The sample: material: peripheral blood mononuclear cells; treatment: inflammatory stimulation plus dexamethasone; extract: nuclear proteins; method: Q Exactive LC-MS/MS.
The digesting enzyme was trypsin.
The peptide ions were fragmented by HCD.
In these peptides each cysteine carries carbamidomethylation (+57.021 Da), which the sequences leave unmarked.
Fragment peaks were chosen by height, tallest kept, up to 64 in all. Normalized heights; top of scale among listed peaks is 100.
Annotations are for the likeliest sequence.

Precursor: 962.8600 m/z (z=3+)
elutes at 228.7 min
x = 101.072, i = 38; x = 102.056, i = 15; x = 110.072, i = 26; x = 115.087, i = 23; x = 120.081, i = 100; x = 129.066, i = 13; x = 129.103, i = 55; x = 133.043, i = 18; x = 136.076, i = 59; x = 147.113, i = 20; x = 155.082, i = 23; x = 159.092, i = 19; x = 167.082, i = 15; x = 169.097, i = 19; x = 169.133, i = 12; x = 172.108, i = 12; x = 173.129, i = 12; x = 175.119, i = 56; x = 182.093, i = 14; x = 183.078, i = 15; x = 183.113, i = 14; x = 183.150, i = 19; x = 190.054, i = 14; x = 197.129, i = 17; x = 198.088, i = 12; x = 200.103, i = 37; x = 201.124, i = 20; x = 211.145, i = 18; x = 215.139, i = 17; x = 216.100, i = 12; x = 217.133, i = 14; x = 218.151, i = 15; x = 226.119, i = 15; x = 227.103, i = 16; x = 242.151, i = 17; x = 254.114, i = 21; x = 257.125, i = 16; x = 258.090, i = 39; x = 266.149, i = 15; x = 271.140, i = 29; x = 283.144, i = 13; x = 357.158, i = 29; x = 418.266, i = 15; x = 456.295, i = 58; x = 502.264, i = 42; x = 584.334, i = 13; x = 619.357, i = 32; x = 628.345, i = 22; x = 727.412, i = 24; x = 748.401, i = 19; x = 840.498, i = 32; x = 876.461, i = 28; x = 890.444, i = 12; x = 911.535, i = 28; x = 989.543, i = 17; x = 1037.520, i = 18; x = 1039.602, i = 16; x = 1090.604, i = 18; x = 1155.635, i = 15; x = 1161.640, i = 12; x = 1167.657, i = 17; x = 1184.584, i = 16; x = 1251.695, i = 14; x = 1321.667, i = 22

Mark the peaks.
136.076 (Imm-Y), 456.295 (y4), 175.119 (y1), 101.072 (Imm-Q), 840.498 (b7), 619.357 (y5), 911.535 (b8), 876.461 (y7), 727.412 (b6), 1321.667 (y11), 628.345 (b5), 748.401 (y6), 1090.604 (y9), 133.043 (Imm-C(cam)), 1167.657 (b10), 989.543 (y8), 1039.602 (b9), 102.056 (Imm-E), 584.334 (b10²⁺), 1161.640 (y10)

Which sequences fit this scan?
1. TRQLEVLAQQIATLCATLQEYPAIR (confidence 0.99)

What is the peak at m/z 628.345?
Ion b5 is the peak at m/z 628.345: the first 5 residues (TRQLE), charge 1+.

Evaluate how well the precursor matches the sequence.
Theory gives m/z 962.8550; the error is then +5.1 ppm.